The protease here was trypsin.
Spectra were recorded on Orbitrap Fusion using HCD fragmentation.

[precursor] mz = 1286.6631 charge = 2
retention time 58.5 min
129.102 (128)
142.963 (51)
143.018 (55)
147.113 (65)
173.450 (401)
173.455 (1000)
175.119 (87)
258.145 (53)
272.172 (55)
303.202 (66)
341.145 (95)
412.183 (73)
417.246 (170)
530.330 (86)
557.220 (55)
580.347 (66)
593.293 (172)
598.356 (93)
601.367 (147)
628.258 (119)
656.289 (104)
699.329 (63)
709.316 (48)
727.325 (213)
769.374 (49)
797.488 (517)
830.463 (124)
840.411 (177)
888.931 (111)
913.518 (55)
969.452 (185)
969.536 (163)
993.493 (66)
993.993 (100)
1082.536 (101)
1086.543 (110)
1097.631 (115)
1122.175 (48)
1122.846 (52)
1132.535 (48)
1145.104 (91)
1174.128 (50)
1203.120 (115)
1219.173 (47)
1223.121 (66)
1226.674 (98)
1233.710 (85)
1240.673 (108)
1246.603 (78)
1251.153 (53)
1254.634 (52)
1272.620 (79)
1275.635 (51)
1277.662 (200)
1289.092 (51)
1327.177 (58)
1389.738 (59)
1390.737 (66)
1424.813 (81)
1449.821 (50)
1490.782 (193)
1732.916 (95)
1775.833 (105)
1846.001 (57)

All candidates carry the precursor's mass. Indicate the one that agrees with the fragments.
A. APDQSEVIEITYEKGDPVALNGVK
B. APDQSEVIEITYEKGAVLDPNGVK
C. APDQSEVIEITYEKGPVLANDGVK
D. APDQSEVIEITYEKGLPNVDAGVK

Option A. b and y ions matched to peaks: 22 for A, 18 for B, 17 for C and 17 for D.

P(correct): 99%
Interpreted peaks: 147.11 y1; 303.20 y3; 417.25 y4; 530.33 y5; 601.37 y6; 797.49 y8; 969.54 y10; 1097.63 y11; 1226.67 y12; 1389.74 y13; 1490.78 y14; 1732.92 y16; 1846.00 y17; 1145.10 y21(2+); 1251.15 y23(2+); 412.18 b4; 628.26 b6; 727.33 b7; 840.41 b8; 969.45 b9; 1082.54 b10; 1775.83 b16; 129.10 y1-H2O; 709.32 b7-H2O; 699.33 a7; 1277.66 precursor-H2O(2+); 258.15 internal EK; 341.15 internal PDQ; 557.22 internal PDQSE; 656.29 internal PDQSEV; 1390.74 y13 13C